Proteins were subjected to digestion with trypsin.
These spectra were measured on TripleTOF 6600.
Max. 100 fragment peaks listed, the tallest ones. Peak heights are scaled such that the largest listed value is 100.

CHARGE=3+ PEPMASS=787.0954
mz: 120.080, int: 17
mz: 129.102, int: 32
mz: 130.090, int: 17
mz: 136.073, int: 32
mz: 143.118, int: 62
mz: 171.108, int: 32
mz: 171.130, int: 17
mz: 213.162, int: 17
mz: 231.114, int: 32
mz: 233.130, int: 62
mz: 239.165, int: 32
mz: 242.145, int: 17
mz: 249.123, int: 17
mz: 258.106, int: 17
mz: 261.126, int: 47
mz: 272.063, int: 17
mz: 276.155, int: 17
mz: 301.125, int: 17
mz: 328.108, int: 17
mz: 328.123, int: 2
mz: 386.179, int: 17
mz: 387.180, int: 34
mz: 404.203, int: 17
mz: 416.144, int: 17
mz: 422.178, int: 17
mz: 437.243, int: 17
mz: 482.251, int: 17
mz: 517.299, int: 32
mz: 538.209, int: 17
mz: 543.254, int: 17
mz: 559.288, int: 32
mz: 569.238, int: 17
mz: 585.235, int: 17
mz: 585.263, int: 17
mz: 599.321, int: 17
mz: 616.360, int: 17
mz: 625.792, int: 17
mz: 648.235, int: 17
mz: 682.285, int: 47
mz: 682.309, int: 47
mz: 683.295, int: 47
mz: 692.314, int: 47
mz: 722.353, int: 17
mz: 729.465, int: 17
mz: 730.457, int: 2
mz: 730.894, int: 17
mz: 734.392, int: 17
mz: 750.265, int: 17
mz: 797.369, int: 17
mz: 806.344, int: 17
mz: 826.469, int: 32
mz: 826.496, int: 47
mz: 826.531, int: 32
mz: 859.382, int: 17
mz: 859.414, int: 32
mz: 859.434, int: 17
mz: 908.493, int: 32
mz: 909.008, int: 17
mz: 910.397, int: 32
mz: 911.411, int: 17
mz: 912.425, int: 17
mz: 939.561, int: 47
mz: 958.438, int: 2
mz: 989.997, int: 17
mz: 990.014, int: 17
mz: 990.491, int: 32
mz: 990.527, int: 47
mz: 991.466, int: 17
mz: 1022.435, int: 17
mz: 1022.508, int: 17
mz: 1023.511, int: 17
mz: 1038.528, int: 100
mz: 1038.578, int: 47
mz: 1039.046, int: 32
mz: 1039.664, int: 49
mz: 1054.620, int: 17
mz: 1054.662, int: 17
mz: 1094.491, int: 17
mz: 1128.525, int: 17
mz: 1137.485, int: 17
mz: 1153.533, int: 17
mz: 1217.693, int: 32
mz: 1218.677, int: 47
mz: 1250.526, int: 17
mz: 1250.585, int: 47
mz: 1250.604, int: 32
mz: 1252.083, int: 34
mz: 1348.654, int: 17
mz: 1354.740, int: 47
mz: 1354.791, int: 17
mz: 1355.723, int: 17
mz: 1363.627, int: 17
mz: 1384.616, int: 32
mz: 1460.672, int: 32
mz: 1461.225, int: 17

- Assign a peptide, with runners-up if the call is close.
  GIIPYANLYHYDLPLVLQEK
Confidence: very strong, 99%

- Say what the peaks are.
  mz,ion
276.155,y2
404.203,y3
517.299,y4
616.360,y5
729.465,y6
826.496,y7
939.561,y8
1054.620,y9
1217.693,y10
1354.740,y11
908.493,y15(2+)
990.014,y16(2+)
1038.528,y17(2+)
171.108,b2
129.102,y1-18
130.090,y1-17
387.180,y3-17
599.321,y5-17
143.118,a2
559.288,PYANL internal
722.353,PYANLY internal
136.073,imm Y
730.457,y6 iso1
909.008,y15(2+) iso1
1039.046,y17(2+) iso1
1218.677,y10 iso1
1355.723,y11 iso1